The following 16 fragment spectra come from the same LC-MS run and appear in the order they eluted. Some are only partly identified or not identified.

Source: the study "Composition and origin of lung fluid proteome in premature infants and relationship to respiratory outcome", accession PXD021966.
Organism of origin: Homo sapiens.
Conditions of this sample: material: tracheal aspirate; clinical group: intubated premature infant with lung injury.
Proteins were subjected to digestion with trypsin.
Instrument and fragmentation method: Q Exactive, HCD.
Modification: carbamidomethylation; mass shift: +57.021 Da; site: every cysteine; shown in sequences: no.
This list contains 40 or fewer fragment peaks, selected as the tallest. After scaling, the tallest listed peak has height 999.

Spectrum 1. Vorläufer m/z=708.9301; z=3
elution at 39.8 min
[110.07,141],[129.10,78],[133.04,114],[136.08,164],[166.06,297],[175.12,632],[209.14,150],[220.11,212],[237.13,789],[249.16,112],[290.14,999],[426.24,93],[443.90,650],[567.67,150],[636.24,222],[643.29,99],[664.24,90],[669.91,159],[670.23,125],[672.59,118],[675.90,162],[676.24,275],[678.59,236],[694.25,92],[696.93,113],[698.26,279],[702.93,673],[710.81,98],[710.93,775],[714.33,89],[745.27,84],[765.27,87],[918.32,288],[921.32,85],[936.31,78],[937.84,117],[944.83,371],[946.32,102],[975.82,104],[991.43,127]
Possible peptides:
- VHTECCHGDLLECADDR with a calcium ion in place of two protons (+37.947 Da); the site is not settled (tentative)
Peak annotations:
| m/z | ion |
|---|---|
| 290.14 | y2 |
| 237.13 | b2 |
| 702.93 | precursor-H2O 3+ |
| 175.12 | y1 |
| 944.83 | y15 2+ |
| 918.32 | b15 2+ |
| 676.24 | y16 3+ isotope |
| 636.24 | y5 |
| 675.90 | y16 3+ |
| 567.67 | b9 2+ |
| 209.14 | a2 |
| 110.07 | imm. H |
| 991.43 | y8 |
| 133.04 | imm. C(cam) |
| 975.82 | b16 2+ |
| 765.27 | y6 |
| 745.27 | b12 2+ |
| 936.31 | y15-NH3 2+ |

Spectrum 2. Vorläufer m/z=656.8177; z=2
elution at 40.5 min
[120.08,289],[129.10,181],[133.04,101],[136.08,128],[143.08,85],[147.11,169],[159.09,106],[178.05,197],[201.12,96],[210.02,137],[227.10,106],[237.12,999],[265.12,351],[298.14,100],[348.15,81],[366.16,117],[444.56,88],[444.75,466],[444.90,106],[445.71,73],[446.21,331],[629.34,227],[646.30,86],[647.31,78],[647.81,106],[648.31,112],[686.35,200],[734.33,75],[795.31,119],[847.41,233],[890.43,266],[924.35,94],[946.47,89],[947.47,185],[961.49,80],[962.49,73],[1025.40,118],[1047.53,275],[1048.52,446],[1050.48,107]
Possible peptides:
- TYTSQEDLVEK (tentative)
Peak annotations:
| m/z | ion |
|---|---|
| 237.12 | a2 |
| 1048.52 | y9 |
| 265.12 | b2 |
| 947.47 | y8 |
| 129.10 | y1-H2O |
| 147.11 | y1 |
| 136.08 | imm. Y |
| 366.16 | b3 |
| 648.31 | precursor-H2O 2+ isotope |
| 647.81 | precursor-H2O 2+ |
| 348.15 | b3-H2O |

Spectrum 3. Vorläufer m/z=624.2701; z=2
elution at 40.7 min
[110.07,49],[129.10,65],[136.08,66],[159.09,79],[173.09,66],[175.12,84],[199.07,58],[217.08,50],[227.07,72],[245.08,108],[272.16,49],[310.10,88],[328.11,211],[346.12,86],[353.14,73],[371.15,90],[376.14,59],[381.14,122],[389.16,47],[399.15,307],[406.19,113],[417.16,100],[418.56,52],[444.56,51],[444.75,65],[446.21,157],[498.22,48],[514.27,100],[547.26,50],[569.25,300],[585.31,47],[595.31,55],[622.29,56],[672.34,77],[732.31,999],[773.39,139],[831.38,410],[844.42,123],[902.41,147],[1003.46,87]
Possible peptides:
- EDTAVYYCAR (confident)
Order not fixed by the main ion series: E1-D2, C8-A9
Peak annotations:
| m/z | ion |
|---|---|
| 732.31 | y5 |
| 831.38 | y6 |
| 399.15 | b4-H2O |
| 569.25 | y4 |
| 328.11 | b3-H2O |
| 902.41 | y7 |
| 406.19 | y3 |
| 245.08 | b2 |
| 417.16 | b4 |
| 1003.46 | y8 |
| 346.12 | b3 |
| 175.12 | y1 |
| 227.07 | b2-H2O |
| 136.08 | imm. Y |
| 173.09 | internal TA |
| 217.08 | a2 |
| 272.16 | internal TAV |
| 498.22 | b5-H2O |
| 389.16 | y3-NH3 |

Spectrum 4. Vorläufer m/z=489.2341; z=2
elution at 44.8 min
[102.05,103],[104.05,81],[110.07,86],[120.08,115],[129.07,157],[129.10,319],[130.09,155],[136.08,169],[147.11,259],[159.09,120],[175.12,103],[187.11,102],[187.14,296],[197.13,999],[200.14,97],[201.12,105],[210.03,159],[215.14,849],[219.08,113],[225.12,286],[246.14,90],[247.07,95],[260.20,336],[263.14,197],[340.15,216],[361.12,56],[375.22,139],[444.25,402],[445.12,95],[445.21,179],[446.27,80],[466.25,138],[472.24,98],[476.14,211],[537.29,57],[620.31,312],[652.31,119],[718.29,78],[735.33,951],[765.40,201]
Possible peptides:
- EIDMNDIK (confident)
Species: Homo sapiens; Order not fixed by the main ion series: E1-I2, M4-N5
Peak annotations:
| m/z | ion |
|---|---|
| 735.33 | y6 |
| 215.14 | a2 |
| 260.20 | y2 |
| 129.10 | y1-H2O |
| 620.31 | y5 |
| 225.12 | b2-H2O |
| 147.11 | y1 |
| 340.15 | b3-H2O |
| 476.14 | internal DMND |
| 130.09 | y1-NH3 |
| 375.22 | y3 |
| 219.08 | internal DM-CO |
| 102.05 | a1 |
| 472.24 | y4-NH3 |
| 247.07 | internal DM |
| 104.05 | imm. M |
| 361.12 | internal DMN |

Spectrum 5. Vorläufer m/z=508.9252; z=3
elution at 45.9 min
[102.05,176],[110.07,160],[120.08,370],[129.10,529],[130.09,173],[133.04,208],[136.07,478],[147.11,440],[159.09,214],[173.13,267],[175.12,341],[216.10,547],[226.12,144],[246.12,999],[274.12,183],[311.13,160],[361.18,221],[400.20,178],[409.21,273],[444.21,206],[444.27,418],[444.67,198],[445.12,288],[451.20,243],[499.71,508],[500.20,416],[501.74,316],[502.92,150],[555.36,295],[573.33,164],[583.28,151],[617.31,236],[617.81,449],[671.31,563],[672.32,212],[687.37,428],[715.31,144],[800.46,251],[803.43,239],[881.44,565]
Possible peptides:
- CIQNKPLYFADR (leaning)
Peak annotations:
| m/z | ion |
|---|---|
| 246.12 | a2 |
| 881.44 | y7 |
| 671.31 | y5 |
| 136.07 | imm. Y |
| 617.81 | y10-NH3 2+ |
| 120.08 | imm. F |
| 175.12 | y1 |
| 617.31 | y10-H2O 2+ |
| 361.18 | y3 |
| 133.04 | a1 |
| 274.12 | b2 |
| 502.92 | precursor-H2O 3+ |

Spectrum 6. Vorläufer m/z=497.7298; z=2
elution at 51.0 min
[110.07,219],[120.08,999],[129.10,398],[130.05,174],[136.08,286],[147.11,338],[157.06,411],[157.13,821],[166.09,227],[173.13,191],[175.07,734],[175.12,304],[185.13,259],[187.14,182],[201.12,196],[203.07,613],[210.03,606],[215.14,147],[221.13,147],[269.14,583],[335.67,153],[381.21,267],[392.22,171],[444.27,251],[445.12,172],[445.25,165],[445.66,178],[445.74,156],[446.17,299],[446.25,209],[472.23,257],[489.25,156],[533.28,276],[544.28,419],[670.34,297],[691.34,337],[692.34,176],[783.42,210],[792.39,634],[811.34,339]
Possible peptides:
- SDTFYSFK (confident)
Species: Homo sapiens; Order not fixed by the main ion series: S1-D2, S6-F7
Peak annotations:
| m/z | ion |
|---|---|
| 120.08 | imm. F |
| 175.07 | a2 |
| 792.39 | y6 |
| 203.07 | b2 |
| 544.28 | y4 |
| 129.10 | y1-H2O |
| 147.11 | y1 |
| 691.34 | y5 |
| 136.08 | imm. Y |
| 381.21 | y3 |

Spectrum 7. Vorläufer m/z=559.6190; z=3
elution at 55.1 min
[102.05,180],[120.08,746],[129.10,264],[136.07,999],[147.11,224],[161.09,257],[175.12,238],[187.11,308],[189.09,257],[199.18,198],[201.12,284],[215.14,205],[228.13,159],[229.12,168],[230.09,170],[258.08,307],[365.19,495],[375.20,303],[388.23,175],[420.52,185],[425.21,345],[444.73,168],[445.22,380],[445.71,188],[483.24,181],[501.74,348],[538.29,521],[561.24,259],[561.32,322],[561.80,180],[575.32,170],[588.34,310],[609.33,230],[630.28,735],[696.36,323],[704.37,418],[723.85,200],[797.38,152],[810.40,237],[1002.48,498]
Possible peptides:
- NHLPLEYNSALYSR (confident)
Species: Homo sapiens; Order not fixed by the main ion series: N1-L3, P4-L5, Y12-S13
Peak annotations:
| m/z | ion |
|---|---|
| 136.07 | imm. Y |
| 538.29 | y4 |
| 365.19 | b3 |
| 704.37 | b6 |
| 425.21 | y3 |
| 696.36 | y6 |
| 175.12 | y1 |
| 810.40 | y7 |
| 609.33 | y5 |
| 102.05 | imm. E |
| 575.32 | b5 |

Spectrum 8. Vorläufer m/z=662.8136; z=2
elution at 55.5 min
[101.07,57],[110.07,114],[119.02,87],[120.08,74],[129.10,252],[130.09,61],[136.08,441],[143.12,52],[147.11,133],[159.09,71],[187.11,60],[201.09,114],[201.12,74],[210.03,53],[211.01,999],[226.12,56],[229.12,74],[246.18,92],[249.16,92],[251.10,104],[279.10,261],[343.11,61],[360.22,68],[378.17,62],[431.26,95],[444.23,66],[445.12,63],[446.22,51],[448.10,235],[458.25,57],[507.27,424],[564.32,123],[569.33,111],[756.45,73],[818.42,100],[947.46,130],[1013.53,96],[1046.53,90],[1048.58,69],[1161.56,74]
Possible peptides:
- YDVENCLANKV (confident)
Species: Homo sapiens; Order not fixed by the main ion series: N5-L7, K10-V11
Peak annotations:
| m/z | ion |
|---|---|
| 136.08 | imm. Y |
| 279.10 | b2 |
| 947.46 | y8 |
| 251.10 | a2 |
| 818.42 | y7 |
| 431.26 | y4 |
| 246.18 | y2 |
| 1046.53 | y9 |
| 1161.56 | y10 |
| 360.22 | y3 |
| 378.17 | b3 |

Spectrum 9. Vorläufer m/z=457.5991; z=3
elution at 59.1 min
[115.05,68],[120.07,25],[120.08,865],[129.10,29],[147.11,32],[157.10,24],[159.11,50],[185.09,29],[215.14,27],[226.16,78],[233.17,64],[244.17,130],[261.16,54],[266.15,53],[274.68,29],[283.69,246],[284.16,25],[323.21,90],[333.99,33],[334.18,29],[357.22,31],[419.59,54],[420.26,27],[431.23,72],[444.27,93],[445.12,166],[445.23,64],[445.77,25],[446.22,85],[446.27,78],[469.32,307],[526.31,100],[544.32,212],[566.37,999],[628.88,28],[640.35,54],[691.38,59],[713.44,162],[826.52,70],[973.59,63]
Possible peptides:
- GGPSVFLFPPKPK (fairly confident)
- GGPSVFIFPPKPK (doubtful)
Order not fixed by the main ion series: P3-V5, P10-K11
Peak annotations, taking the likeliest candidate:
| m/z | ion |
|---|---|
| 566.37 | y5 |
| 120.08 | imm. F |
| 469.32 | y4 |
| 283.69 | y5 2+ |
| 544.32 | internal PSVFL |
| 713.44 | y6 |
| 244.17 | y2 |
| 323.21 | internal PPK |
| 226.16 | y2-H2O |
| 431.23 | internal PSVF |
| 826.52 | y7 |
| 115.05 | b2 |
| 233.17 | internal FL-CO |
| 973.59 | y8 |
| 691.38 | internal PSVFLF |
| 261.16 | internal FL |
| 640.35 | b7-H2O |
| 419.59 | y11 3+ |
| 266.15 | internal PSV-H2O |
| 147.11 | y1 |
| 357.22 | y6 2+ |
| 129.10 | y1-H2O |
| 334.18 | internal SVF |
| 185.09 | internal PS |
| 628.88 | y11 2+ |
| 420.26 | internal PPKP |
| 284.16 | internal PSV |
| 157.10 | internal PS-CO |

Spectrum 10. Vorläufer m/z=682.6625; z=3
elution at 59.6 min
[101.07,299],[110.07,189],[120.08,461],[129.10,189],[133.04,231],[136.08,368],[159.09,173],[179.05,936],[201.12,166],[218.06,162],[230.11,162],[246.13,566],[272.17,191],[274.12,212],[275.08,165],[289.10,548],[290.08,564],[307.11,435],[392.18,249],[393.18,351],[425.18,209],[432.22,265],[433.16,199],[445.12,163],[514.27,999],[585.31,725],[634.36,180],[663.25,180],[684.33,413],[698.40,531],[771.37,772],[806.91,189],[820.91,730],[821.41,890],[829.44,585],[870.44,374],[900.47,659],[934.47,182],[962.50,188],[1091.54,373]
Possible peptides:
- AESHPEVNIEHLGQVVQC (fairly confident)
Species: Homo sapiens; Order not fixed by the main ion series: A1-H4, P5-Q14
Peak annotations:
| m/z | ion |
|---|---|
| 179.05 | y1 |
| 821.41 | b15 2+ isotope |
| 771.37 | b14 2+ |
| 820.91 | b15 2+ |
| 290.08 | y2-NH3 |
| 289.10 | y2-H2O |
| 307.11 | y2 |
| 870.44 | b16 2+ |
| 101.07 | imm. Q |
| 133.04 | imm. C(cam) |
| 425.18 | b4 |
| 110.07 | imm. H |
| 934.47 | b17 2+ |

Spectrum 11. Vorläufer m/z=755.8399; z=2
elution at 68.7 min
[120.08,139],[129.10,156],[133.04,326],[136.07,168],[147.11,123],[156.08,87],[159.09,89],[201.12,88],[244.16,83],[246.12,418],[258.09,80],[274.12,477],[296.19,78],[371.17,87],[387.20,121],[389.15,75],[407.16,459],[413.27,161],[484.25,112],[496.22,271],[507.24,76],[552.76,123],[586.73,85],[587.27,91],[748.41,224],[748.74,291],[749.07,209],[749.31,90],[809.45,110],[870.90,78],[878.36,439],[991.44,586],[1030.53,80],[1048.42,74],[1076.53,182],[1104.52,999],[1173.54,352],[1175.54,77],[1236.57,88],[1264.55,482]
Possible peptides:
- ADRDQYELLCLD (fairly confident)
Species: Homo sapiens; Order not fixed by the main ion series: A1-Y6, L11-D12
Peak annotations:
| m/z | ion |
|---|---|
| 1104.52 | b9 |
| 991.44 | b8 |
| 1264.55 | b10 |
| 274.12 | internal LC |
| 407.16 | y3 |
| 878.36 | b7 |
| 246.12 | internal LC-CO |
| 133.04 | imm. C(cam) |
| 496.22 | b8 2+ |
| 1076.53 | a9 |
| 136.07 | imm. Y |
| 552.76 | b9 2+ |
| 387.20 | internal LLC |
| 749.31 | b6 |
| 389.15 | y3-H2O |

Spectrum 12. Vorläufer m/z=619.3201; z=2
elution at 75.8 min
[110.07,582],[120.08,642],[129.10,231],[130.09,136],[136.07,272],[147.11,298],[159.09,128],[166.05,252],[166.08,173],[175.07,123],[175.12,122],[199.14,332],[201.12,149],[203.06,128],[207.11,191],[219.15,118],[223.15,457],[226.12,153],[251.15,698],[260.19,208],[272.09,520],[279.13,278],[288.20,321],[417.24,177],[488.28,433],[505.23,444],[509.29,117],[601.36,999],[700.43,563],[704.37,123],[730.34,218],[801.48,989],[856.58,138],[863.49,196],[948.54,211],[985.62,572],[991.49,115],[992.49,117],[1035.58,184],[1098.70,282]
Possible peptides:
- DSSFTVLAELR (confident)
Species: Homo sapiens; Order not fixed by the main ion series: D1-S2
Peak annotations:
| m/z | ion |
|---|---|
| 601.36 | y5 |
| 801.48 | y7 |
| 120.08 | imm. F |
| 700.43 | y6 |
| 272.09 | b3-H2O |
| 488.28 | y4 |
| 288.20 | y2 |
| 948.54 | y8 |
| 1035.58 | y9 |
| 417.24 | y3 |
| 201.12 | internal TV |
| 203.06 | b2 |
| 175.07 | a2 |
| 175.12 | y1 |
| 509.29 | y9-H2O 2+ |

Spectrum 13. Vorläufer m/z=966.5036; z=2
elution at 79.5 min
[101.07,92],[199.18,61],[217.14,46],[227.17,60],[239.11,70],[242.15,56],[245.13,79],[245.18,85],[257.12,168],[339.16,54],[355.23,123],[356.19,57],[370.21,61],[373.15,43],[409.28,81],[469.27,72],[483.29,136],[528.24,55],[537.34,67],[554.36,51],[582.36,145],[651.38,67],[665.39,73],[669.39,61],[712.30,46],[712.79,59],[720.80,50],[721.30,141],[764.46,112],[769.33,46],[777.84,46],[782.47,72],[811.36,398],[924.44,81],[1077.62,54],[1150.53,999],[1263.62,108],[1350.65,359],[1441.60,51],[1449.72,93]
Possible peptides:
- LLQQVSLPELPGEYSMK (confident)
Species: Homo sapiens; Order not fixed by the main ion series: P8-E9, P11-E13, Y14-K17
Peak annotations:
| m/z | ion |
|---|---|
| 1150.53 | y10 |
| 811.36 | y7 |
| 1350.65 | y12 |
| 257.12 | internal QQ |
| 582.36 | b5 |
| 483.29 | b4 |
| 355.23 | b3 |
| 764.46 | b7-H2O |
| 1263.62 | y11 |
| 1449.72 | y13 |
| 101.07 | imm. Q |
| 924.44 | y8 |
| 469.27 | internal LQQV |
| 782.47 | b7 |
| 651.38 | b6-H2O |
| 199.18 | a2 |
| 669.39 | b6 |
| 370.21 | internal LQQ |
| 227.17 | b2 |
| 356.19 | internal QQV |
| 242.15 | internal LQ |
| 528.24 | y4 |
| 554.36 | a5 |

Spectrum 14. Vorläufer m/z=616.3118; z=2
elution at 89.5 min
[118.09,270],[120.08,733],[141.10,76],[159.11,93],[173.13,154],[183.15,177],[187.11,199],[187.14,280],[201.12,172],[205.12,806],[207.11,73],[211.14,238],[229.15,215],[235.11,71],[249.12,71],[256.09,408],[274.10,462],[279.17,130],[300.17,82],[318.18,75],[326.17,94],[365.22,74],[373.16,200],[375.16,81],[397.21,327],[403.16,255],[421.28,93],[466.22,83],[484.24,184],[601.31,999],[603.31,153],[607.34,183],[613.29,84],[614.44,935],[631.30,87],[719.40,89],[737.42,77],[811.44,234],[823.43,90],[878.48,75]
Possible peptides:
- DGTFPLPIGESV (fairly confident)
Species: Homo sapiens; Order not fixed by the main ion series: D1-T3, P5-L6, P7-E10
Peak annotations:
| m/z | ion |
|---|---|
| 601.31 | y6 |
| 205.12 | y2 |
| 120.08 | imm. F |
| 274.10 | b3 |
| 256.09 | b3-H2O |
| 397.21 | internal PIGE |
| 118.09 | y1 |
| 403.16 | b4-H2O |
| 211.14 | internal PL |
| 811.44 | y8 |
| 373.16 | y4-H2O |
| 187.11 | y2-H2O |
| 484.24 | internal PIGES |
| 607.34 | internal PLPIGE |
| 183.15 | internal PL-CO |
| 603.31 | a6 |
| 421.28 | internal PLPI |
| 823.43 | b8-H2O |
| 631.30 | b6 |
| 613.29 | b6-H2O |
| 249.12 | internal TF |

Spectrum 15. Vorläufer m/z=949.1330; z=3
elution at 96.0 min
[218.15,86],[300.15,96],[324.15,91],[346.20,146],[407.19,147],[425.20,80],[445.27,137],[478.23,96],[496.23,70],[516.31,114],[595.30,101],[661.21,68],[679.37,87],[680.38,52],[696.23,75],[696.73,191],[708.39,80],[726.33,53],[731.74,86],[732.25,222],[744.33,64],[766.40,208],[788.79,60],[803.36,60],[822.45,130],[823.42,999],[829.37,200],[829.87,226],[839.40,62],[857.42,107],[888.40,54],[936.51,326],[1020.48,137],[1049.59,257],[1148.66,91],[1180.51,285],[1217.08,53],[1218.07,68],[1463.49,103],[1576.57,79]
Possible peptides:
- EGILSDEIYCPPETAVLLGSYAVQAK plus a sodium ion in place of a proton (+21.982 Da), site not determined (fairly confident)
Species: Homo sapiens
Peak annotations:
| m/z | ion |
|---|---|
| 823.42 | y8 |
| 936.51 | y9 |
| 1180.51 | b10 |
| 1049.59 | y10 |
| 766.40 | y7 |
| 346.20 | y3 |
| 445.27 | y4 |
| 1020.48 | b9 |
| 516.31 | y5 |
| 857.42 | b8 |
| 300.15 | b3 |
| 1148.66 | y11 |
| 679.37 | y6 |
| 218.15 | y2 |
| 744.33 | b7 |
| 839.40 | b8-H2O |
| 1217.08 | y22 2+ |
| 726.33 | b7-H2O |

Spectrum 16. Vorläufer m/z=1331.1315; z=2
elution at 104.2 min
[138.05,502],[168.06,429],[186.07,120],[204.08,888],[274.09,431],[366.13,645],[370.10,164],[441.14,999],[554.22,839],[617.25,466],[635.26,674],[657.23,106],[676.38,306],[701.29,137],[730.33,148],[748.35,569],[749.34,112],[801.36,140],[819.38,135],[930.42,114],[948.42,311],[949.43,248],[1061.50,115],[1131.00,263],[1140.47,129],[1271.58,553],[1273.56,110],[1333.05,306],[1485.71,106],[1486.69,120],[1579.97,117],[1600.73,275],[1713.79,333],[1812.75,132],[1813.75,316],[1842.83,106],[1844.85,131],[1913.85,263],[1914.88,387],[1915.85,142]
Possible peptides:
- TAFDEAIAELDTLSEESYKDSTLI (fairly confident)
Species: Homo sapiens; Order not fixed by the main ion series: T1-A6, T12-L13, S14-Y18, K19-I24
Peak annotations:
| m/z | ion |
|---|---|
| 635.26 | b6 |
| 748.35 | b7 |
| 1271.58 | y11 |
| 617.25 | b6-H2O |
| 1713.79 | y15 |
| 948.42 | b9 |
| 676.38 | y6 |
| 1600.73 | y14 |
| 730.33 | b7-H2O |
| 801.36 | b8-H2O |
| 819.38 | b8 |
| 1061.50 | b10 |
| 930.42 | b9-H2O |
| 1485.71 | y13 |
| 1842.83 | y16 |